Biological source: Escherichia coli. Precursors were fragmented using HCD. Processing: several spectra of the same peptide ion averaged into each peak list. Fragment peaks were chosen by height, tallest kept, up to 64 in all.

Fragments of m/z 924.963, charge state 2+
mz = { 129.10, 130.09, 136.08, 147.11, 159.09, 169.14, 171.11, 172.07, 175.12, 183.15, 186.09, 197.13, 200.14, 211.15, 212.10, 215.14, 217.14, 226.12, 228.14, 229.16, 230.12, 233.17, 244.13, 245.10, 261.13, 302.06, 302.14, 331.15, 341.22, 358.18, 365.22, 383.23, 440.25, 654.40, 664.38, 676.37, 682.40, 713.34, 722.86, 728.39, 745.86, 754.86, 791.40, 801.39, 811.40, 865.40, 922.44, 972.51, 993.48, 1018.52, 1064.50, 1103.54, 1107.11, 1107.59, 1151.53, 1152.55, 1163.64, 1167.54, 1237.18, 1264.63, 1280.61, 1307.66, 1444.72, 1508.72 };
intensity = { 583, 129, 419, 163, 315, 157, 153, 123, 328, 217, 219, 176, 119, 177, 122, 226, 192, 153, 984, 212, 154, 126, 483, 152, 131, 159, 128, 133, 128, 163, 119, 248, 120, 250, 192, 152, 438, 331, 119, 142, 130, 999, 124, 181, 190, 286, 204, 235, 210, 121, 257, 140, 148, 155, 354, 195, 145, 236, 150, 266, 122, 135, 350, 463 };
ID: LNIPMLS(+15.99)AAMDTVTEAR (prob. 0.99)
PTMs: oxidation on S7 | Share of listed intensity explained: 39% | Protein match: Inosine-5'-monophosphate dehydrogenase (guaB, P0ADG7) | Organism: Escherichia coli | Order not fixed by the main ion series: L1-N2, P4-M5, T12-A16
Matched peaks: 175.12 (y1), 676.37 (y6), 791.40 (y7), 922.44 (y8), 993.48 (y9), 1064.50 (y10), 1167.54 (y11), 1280.61 (y12), 1508.72 (y14), 754.86 (y14 2+), 811.40 (y15 2+), 228.14 (b2), 341.22 (b3), 682.40 (b6), 358.18 (y3-NH3), 745.86 (y14-H2O 2+), 664.38 (b6-H2O), 200.14 (a2), 654.40 (a6), 302.14 (internal TEA)